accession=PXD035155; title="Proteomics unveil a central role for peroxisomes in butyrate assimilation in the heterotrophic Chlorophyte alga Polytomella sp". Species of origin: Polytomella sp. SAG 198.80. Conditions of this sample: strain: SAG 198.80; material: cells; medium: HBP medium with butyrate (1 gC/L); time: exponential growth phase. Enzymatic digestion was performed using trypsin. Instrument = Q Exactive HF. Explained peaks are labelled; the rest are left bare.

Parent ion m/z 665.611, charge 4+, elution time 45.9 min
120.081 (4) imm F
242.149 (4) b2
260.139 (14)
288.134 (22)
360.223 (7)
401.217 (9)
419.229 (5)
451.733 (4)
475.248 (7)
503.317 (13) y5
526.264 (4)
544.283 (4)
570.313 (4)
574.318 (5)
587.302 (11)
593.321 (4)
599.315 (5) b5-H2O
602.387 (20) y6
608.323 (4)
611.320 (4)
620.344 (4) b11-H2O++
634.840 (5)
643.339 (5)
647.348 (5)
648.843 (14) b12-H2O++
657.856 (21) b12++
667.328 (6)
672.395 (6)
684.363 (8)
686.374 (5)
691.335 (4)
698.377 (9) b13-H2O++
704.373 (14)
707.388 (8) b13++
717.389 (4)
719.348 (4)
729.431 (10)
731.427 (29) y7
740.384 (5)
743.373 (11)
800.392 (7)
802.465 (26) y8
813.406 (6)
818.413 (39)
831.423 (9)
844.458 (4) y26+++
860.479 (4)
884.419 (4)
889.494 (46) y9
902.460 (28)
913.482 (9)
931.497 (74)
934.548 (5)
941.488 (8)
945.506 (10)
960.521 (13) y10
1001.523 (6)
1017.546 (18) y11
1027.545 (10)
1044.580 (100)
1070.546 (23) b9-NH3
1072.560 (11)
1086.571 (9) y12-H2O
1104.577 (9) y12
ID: QLFLDNKVEVAGVAASGASAEVTAALK
Chance of being right: 0.99
Monoisotopic mass: 2658.4228 Da
Intensity explained: 34%
Bond coverage: 12 of 26
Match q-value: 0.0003
Residues whose order the peaks leave open: F3-G12, T23-K27